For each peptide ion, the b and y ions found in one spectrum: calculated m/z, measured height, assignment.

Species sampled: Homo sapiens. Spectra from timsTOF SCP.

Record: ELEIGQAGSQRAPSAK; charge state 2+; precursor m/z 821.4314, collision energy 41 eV
372.177 100 b3
402.235 86 y4
542.282 95 b5
757.432 20 y7
844.464 89 y8
885.431 62 b9
901.485 53 y9
972.522 30 y10
1157.602 56 y12
1240.628 52 b12
1270.686 34 y13

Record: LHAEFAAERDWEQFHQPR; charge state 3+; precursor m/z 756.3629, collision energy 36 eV
251.150 68 b2
272.172 25 y2
322.187 31 b3
400.230 52 y3
406.712 46 y6^2
451.230 64 b4
537.289 31 y4
598.298 21 b5
669.336 46 b6
684.358 23 y5
740.373 30 b7
792.365 41 b13^2
799.877 46 y12^2
812.416 18 y6
835.395 19 y13^2
865.900 25 b14^2
908.929 42 y14^2
934.429 44 b15^2
941.459 19 y7
973.451 32 y15^2
1008.969 100 y16^2
1242.565 24 y9

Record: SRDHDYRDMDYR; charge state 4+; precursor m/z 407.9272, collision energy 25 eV
306.130 26 b5^2
338.182 95 y2
359.167 58 b3
453.209 47 y3
465.712 100 b7^2
496.226 35 b4
509.724 65 y7^2
523.226 53 b8^2
567.238 59 y8^2
584.250 20 y4
611.253 46 b5
635.767 49 y9^2
646.260 68 b10^2
699.277 41 y5

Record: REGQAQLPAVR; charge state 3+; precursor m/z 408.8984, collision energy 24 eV
342.214 55 y6^2
343.172 22 b3
345.224 76 y3
442.277 100 y4
471.231 29 b4
542.268 77 b5
555.361 63 y5
670.327 61 b6

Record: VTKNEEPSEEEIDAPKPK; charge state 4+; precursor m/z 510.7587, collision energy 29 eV
235.160 43 y4^2
244.166 38 y2
351.177 30 b6^2
372.261 38 y3
384.734 40 y7^2
399.703 42 b7^2
443.261 35 b4
469.313 77 y4
507.741 27 b9^2
513.777 30 y9^2
540.350 85 y5
572.262 23 b10^2
572.304 40 b5
621.814 34 y11^2
636.783 16 b11^2
655.377 100 y6
670.341 75 y12^2
693.325 13 b12^2
701.346 90 b6
768.461 67 y7
786.357 12 b14^2
799.383 29 y14^2
856.405 16 y15^2
885.431 3 b8
897.504 29 y8
1014.474 23 b9
1026.547 14 y9
1155.589 17 y10
1242.621 3 y11
1272.559 6 b11